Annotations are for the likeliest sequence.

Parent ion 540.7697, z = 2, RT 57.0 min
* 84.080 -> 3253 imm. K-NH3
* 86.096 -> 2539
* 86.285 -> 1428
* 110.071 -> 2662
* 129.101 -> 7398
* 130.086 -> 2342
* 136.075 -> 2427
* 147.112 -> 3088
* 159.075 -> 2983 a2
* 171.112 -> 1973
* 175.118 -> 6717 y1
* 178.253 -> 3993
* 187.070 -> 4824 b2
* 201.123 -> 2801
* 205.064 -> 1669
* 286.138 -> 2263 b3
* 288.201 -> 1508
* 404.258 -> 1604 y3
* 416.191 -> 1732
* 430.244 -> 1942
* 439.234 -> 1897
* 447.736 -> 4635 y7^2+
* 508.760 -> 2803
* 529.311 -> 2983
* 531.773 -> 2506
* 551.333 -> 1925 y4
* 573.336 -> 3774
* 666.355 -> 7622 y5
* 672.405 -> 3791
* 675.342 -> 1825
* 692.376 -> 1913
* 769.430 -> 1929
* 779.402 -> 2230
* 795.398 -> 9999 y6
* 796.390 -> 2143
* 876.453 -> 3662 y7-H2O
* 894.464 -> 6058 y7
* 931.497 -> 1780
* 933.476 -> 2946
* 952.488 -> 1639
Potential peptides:
1. GEVEDFTKR	confident
Chemical formula: C46H73N13O17
Theoretical neutral mass: 1079.5247 Da
Matched intensity: 44%
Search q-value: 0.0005
Precursor neutral mass: 1079.525 Da
Order not fixed by the main ion series: G1-E2, T7-K8

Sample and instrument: Recorded for this sample: organism: Saccharomyces cerevisiae. Peptides were produced with trypsin as the protease. Note that fragmentation was by HCD.